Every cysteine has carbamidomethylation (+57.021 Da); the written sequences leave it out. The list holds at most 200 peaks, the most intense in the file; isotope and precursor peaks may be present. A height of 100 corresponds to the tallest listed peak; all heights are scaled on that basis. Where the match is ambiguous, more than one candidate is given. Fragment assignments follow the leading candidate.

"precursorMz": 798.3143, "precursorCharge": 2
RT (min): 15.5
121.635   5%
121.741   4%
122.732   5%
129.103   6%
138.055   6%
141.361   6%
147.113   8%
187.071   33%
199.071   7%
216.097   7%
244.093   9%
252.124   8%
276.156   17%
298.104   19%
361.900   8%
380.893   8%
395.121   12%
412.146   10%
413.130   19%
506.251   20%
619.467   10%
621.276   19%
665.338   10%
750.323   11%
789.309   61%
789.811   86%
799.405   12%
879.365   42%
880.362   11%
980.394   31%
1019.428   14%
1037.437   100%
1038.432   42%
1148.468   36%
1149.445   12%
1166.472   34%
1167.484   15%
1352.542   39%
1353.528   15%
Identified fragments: y1-H2O (129.103) | y1 (147.113) | internal GE (187.071) | a2 (216.097) | b2 (244.093) | y2 (276.156) | b4-H2O (412.146) | b4-NH3 (413.130) | y4 (506.251) | y5 (621.276) | y6 (750.323) | precursor-H2O++ (789.309) | precursor-NH3++ (789.811) | y7 (879.365) | y7 iso1 (880.362) | y8 (980.394) | y9-H2O (1019.428) | y9 (1037.437) | y9 iso1 (1038.432) | y10-H2O (1148.468) | y10-NH3 (1149.445) | y10 (1166.472) | y10 iso1 (1167.484) | y12 (1352.542)
Putative peptide: QDGEEGTEEDTEEK
Conf.: 99%
Modifications: none
Formula: C61H94N16O34
Explained intensity: 83%
Organism: Homo sapiens
Observed mass: 1594.614 Da
Residues whose order the peaks leave open: Q1-D2, G3-E4, T11-E12

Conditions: Sampled organism(s): Homo sapiens. Sample conditions: strain: U2OS; treatment: untreated; time: 0 h; extract: His10-SUMO-2 conjugate purification (denaturing). Protease for the digest: trypsin. These are HCD spectra.